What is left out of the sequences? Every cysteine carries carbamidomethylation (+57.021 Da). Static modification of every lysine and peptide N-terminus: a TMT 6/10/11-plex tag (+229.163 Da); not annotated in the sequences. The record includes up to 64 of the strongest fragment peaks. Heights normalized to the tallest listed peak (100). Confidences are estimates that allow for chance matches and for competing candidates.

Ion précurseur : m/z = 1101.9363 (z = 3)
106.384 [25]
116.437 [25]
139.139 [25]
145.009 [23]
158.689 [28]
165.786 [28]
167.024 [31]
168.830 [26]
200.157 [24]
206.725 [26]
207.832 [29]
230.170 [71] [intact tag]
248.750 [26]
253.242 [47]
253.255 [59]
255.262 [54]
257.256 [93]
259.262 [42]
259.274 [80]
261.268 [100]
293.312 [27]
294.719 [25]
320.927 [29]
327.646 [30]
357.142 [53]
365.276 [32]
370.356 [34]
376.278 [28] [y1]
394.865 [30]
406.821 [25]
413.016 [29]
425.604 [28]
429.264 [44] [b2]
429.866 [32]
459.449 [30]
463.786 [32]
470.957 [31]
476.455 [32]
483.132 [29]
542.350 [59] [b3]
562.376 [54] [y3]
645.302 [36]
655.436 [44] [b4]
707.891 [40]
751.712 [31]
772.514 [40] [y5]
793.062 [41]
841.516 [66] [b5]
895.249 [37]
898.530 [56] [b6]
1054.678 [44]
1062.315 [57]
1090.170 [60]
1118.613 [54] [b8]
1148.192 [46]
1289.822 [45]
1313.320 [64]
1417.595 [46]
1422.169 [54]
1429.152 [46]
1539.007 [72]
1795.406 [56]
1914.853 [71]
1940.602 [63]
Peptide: QAIIWGYGPSPGSDVTVSLSGETPISVK (prob. 0.90)
Calculated monoisotopic mass: 3302.7804 Da | Mass error: +2.0 ppm | Matched intensity: 19% | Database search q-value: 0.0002 | Source protein: Sialate O-acetylesterase (MGAL_10B088044, A0A8B6FQ59) | Residues the ladder does not order: Q1-A2, Y7-G8, P9-T23, P24-I25, S26-V27

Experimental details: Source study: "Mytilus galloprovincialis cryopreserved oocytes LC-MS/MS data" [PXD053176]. The sample analysed here came from Mytilus galloprovincialis. Sample conditions: material: oocytes; multiplexed conditions: seawater control, DMSO 1.5 M, ethylene glycol 1.5 M, each cryoprotectant with flash freezing or monitored slow freezing; fraction: 6. Enzyme used for proteolysis: trypsin. The data come from LTQ Orbitrap Elite.